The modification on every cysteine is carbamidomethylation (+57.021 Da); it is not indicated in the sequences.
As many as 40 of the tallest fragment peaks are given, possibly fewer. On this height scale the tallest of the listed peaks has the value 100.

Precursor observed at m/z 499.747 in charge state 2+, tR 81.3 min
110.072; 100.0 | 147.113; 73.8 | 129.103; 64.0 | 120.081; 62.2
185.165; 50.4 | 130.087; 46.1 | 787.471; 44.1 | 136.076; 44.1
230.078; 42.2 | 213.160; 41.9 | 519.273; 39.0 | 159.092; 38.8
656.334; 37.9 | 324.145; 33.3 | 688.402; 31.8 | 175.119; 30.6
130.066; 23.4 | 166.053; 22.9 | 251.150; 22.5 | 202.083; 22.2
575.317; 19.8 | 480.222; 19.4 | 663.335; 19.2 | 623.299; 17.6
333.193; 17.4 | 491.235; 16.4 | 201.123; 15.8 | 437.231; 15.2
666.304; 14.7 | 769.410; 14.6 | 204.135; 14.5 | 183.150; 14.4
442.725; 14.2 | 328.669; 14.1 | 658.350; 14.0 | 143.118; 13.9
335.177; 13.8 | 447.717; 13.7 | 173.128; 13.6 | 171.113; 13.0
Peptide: NDIHWWK - very strong
Modified residues: none | Elemental formula: C48H63N13O11 | Monoisotopic mass: 997.4770 Da | Intensity explained: 55% | Bonds covered: 6 of 6 | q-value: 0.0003 | Observed mass: 997.479 Da
Fragment ions: 110.07 (immonium H), 129.10 (y1-H2O+), 130.09 (y1-NH3+), 147.11 (y1+), 159.09 (immonium W), 202.08 (a2+), 230.08 (b2+), 251.15 (internal-IH), 324.15 (internal-HW), 328.67 (y4++), 333.19 (y2+), 437.23 (internal-IHW), 442.73 (y6++), 480.22 (b4+), 491.24 (precursor-NH3++), 519.27 (y3+), 656.33 (y4+), 666.30 (b5+), 769.41 (y5+)

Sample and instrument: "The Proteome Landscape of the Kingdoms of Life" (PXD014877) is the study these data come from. Sample details: organism: Gallus gallus; fraction: high-pH fraction 7. The proteins had been digested by trypsin. The measurements used Q Exactive as the mass spectrometer and HCD for fragmentation.